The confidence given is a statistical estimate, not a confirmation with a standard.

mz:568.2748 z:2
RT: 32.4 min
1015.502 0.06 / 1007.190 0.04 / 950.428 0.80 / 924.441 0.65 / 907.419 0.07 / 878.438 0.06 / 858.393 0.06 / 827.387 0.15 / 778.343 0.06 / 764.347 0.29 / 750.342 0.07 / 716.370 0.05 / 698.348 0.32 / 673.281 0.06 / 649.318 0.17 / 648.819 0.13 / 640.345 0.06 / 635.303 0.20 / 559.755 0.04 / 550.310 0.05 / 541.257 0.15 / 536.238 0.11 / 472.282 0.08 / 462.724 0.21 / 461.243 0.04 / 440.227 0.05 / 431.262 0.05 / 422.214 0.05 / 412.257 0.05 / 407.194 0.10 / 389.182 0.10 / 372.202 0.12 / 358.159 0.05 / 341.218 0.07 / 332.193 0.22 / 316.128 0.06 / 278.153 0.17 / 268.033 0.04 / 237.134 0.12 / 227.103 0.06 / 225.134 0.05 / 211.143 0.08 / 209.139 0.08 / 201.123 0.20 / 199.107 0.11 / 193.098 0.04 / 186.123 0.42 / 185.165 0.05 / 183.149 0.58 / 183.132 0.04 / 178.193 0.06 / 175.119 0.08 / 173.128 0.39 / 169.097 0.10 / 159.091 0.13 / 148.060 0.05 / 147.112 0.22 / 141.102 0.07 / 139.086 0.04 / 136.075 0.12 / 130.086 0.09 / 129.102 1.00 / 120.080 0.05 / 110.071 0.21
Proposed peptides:
* GKWEVEEMK (0.99)
Molecular formula: C50H78N12O16S
Calculated monoisotopic mass: 1134.5379 Da
Mass error: -2.6 ppm
Matched intensity: 41%
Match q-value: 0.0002
Protein match: Calnexin (CANX, P27824)
Taxon: Homo sapiens
Measured neutral mass: 1134.535 Da
Specificity: one end was not made by the enzyme
Residues whose order the peaks leave open: G1-K2
Marked peaks:
1015.502 0.06 unassigned / 1007.190 0.04 unassigned / 950.428 0.80 y_7 / 924.441 0.65 unassigned / 907.419 0.07 unassigned / 878.438 0.06 unassigned / 858.393 0.06 b_7 / 827.387 0.15 unassigned / 778.343 0.06 unassigned / 764.347 0.29 y_6 / 750.342 0.07 unassigned / 716.370 0.05 unassigned / 698.348 0.32 unassigned / 673.281 0.06 unassigned / 649.318 0.17 unassigned / 648.819 0.13 unassigned / 640.345 0.06 unassigned / 635.303 0.20 y_5 / 559.755 0.04 unassigned / 550.310 0.05 unassigned / 541.257 0.15 unassigned / 536.238 0.11 y_4 / 472.282 0.08 unassigned / 462.724 0.21 unassigned / 461.243 0.04 unassigned / 440.227 0.05 unassigned / 431.262 0.05 unassigned / 422.214 0.05 unassigned / 412.257 0.05 unassigned / 407.194 0.10 y_3 / 389.182 0.10 y_3-H2O / 372.202 0.12 b_3 / 358.159 0.05 int. EVE / 341.218 0.07 unassigned / 332.193 0.22 unassigned / 316.128 0.06 unassigned / 278.153 0.17 y_2 / 268.033 0.04 unassigned / 237.134 0.12 unassigned / 227.103 0.06 unassigned / 225.134 0.05 unassigned / 211.143 0.08 unassigned / 209.139 0.08 unassigned / 201.123 0.20 unassigned / 199.107 0.11 unassigned / 193.098 0.04 unassigned / 186.123 0.42 b_2 / 185.165 0.05 unassigned / 183.149 0.58 unassigned / 183.132 0.04 unassigned / 178.193 0.06 unassigned / 175.119 0.08 unassigned / 173.128 0.39 unassigned / 169.097 0.10 b_2-NH3 / 159.091 0.13 imm. W / 148.060 0.05 unassigned / 147.112 0.22 y_1 / 141.102 0.07 unassigned / 139.086 0.04 unassigned / 136.075 0.12 unassigned / 130.086 0.09 y_1-NH3 / 129.102 1.00 y_1-H2O / 120.080 0.05 unassigned / 110.071 0.21 unassigned

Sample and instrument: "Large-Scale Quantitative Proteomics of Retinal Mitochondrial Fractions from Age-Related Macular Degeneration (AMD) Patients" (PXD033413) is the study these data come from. Organism(s): Homo sapiens. Experimental condition: material: retinal pigment epithelium, organelle-enriched fraction; clinical group: early AMD (Minnesota Grading System stage 2). Protease: trypsin. Instrument of acquisition: Orbitrap Fusion Lumos.